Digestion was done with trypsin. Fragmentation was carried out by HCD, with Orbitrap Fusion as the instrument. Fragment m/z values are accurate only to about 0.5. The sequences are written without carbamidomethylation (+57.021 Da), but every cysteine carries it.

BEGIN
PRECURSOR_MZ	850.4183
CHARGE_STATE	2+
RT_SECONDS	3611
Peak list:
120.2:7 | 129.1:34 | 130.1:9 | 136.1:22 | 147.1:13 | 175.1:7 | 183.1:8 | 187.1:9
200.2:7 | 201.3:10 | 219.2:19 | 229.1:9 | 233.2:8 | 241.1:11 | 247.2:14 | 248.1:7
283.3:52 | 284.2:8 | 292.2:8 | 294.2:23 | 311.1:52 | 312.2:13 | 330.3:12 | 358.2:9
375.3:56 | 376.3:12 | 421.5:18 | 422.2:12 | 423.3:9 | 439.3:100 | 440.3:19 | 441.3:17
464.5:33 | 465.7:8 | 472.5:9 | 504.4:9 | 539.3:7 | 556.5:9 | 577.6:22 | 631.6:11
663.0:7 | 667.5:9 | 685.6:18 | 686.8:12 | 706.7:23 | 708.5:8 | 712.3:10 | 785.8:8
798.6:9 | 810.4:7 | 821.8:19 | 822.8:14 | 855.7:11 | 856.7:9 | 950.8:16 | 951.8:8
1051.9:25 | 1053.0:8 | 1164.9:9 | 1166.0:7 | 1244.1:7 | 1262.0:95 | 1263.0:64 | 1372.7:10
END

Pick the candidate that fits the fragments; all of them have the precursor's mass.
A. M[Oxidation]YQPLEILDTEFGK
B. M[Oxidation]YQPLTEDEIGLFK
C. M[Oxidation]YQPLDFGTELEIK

B: M[Oxidation]YQPLTEDEIGLFK.

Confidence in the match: 0.99
Peak identities: 439.3 = b3 | 1262.0 = y11 | 1263.0 = y11 isotope | 283.3 = a2 | 311.1 = b2 | 464.5 = y4 | 1051.9 = y9 | 706.7 = y6 | 294.2 = y2 | 577.6 = y5 | 136.1 = imm. Y | 821.8 = y7 | 440.3 = b3 isotope | 421.5 = b3-H2O | 950.8 = y8 | 147.1 = y1 | 422.2 = b3-NH3 | 631.6 = b5-H2O or y11 2+ | 1164.9 = y10 | 1053.0 = y9 isotope | 951.8 = y8 isotope | 1244.1 = y11-H2O | 1166.0 = y10 isotope